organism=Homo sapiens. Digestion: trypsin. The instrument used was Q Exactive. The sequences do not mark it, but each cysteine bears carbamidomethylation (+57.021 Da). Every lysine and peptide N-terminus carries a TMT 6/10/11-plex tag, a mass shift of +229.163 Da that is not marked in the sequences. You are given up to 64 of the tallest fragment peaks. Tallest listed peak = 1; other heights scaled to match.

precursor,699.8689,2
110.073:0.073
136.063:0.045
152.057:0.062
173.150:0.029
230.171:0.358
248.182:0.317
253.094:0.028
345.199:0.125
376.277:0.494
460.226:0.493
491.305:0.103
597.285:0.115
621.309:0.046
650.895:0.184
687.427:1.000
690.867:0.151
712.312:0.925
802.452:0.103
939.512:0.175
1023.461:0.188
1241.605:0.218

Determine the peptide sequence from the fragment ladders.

Since the precursor at m/z 699.8689 has charge 2+, its neutral mass is 1397.723 Da.

y series, read from the C-terminus, beginning at water plus a proton (19.018):
y1 376.277: +357.259 = K(+229.16)
y2 491.305: +115.028 = D
y4 687.427: +196.122 = possibly P + V (order not shown)
y5 802.452: +115.025 = D
y6 939.512: +137.060 = H
MH+ minus the last y ion: 459.22 = a mass that would fit D + D, after taking off the terminal +229.16

Starting from a proton (1.007), the b series reads from the N-terminus:
b1 345.199: +344.192 = D with the terminal +229.16
b2 460.226: +115.027 = D
b3 597.285: +137.059 = H
b4 712.312: +115.027 = D
b? 1023.461: +311.149 = residues left unassigned
Delta mass, final b ion to full peptide (MH+ minus water): 357.26 = K(+229.16)

That gives DDHD{196.122}DK; these steps do not settle the rest.

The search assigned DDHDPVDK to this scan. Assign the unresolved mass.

196.122 Da is PV, whose residues add up to 196.121.
Calculated mass 1397.719 Da; observed 1397.723 Da.

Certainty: 99%
Interpreted peaks:
- 110.07: imm H
- 230.17: cleaved tag
- 253.09: int DH
- 345.20: b1
- 376.28: y1
- 460.23: b2
- 491.31: y2
- 597.29: b3
- 687.43: y4
- 690.87: p-H2O++
- 712.31: b4
- 802.45: y5
- 939.51: y6
- 1023.46: b7